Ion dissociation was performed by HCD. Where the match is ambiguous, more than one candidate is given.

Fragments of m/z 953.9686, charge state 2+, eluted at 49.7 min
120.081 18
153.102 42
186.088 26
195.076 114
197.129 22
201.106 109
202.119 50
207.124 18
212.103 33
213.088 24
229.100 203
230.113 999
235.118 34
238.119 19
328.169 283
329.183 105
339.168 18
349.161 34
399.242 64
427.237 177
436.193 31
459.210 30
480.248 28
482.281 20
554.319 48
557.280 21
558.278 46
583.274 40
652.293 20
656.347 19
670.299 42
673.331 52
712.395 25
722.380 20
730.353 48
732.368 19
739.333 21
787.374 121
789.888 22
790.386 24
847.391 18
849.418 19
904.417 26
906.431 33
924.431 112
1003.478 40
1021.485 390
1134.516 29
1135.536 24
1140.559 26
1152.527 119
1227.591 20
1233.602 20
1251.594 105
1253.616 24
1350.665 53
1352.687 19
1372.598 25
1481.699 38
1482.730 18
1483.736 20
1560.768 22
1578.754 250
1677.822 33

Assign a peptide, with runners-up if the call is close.
TQVPMVVMPHGGPHSSFV, probability 99%

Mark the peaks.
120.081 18 F immonium
153.102 42 unknown
186.088 26 unknown
195.076 114 unknown
197.129 22 internal VP
201.106 109 internal PM-28
202.119 50 a2
207.124 18 internal PH-28
212.103 33 b2-18
213.088 24 b2-17
229.100 203 internal PM
230.113 999 b2
235.118 34 internal PH
238.119 19 unknown
328.169 283 internal VPM
329.183 105 b3
339.168 18 unknown
349.161 34 internal PHGG
399.242 64 unknown
427.237 177 internal VPMV
436.193 31 unknown
459.210 30 unknown
480.248 28 unknown
482.281 20 unknown
554.319 48 unknown
557.280 21 b5
558.278 46 internal PMVVM
583.274 40 internal PHGGPH
652.293 20 unknown
656.347 19 b6
670.299 42 unknown
673.331 52 y6
712.395 25 unknown
722.380 20 unknown
730.353 48 y7
732.368 19 unknown
739.333 21 unknown
787.374 121 y8
789.888 22 y15^2+
790.386 24 y15^2+ isotope
847.391 18 unknown
849.418 19 unknown
904.417 26 unknown
906.431 33 unknown
924.431 112 y9
1003.478 40 y10-18
1021.485 390 y10
1134.516 29 y11-18
1135.536 24 unknown
1140.559 26 unknown
1152.527 119 y11
1227.591 20 unknown
1233.602 20 unknown
1251.594 105 y12
1253.616 24 unknown
1350.665 53 y13
1352.687 19 unknown
1372.598 25 unknown
1481.699 38 y14
1482.730 18 unknown
1483.736 20 unknown
1560.768 22 unknown
1578.754 250 y15
1677.822 33 y16